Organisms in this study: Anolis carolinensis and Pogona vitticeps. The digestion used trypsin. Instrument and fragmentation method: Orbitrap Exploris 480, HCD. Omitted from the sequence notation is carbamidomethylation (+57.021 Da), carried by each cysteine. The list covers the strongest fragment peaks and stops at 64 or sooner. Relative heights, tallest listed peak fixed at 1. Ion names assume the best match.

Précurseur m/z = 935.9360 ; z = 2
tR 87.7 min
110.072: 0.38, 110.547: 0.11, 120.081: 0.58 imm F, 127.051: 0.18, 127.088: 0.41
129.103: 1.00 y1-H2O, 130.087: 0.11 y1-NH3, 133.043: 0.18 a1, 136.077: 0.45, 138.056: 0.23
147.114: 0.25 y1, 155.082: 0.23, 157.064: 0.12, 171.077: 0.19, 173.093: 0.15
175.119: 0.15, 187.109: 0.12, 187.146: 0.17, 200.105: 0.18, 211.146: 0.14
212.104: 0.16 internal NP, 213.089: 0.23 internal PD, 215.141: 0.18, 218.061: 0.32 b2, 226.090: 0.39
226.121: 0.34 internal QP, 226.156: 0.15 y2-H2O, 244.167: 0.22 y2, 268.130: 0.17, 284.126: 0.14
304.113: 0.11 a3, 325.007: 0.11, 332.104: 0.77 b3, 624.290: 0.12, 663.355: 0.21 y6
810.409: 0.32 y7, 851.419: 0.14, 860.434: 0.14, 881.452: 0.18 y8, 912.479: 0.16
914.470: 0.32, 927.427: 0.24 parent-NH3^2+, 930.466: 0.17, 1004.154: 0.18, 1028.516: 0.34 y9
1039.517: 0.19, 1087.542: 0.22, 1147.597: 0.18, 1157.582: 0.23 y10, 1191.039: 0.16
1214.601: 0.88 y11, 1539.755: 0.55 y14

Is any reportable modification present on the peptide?
The answer is no.

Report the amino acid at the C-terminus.
The residue is lysine (K).

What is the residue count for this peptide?
It contains 17 residues.

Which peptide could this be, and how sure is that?
CGNPDIGEFAFFSGQPK - 90%

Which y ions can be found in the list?
y1, y2, y6, y7, y8, y9, y10, y11 and y14.

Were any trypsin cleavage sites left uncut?
Missed cleavages: none.

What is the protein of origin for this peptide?
Collagenase 3 (LOC110089066, A0A6J0V3J8, Pogona vitticeps), residues 88 to 104.

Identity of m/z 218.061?
The ion at m/z 218.061 is b2, corresponding to the first 2 residues (CG), charge 1+.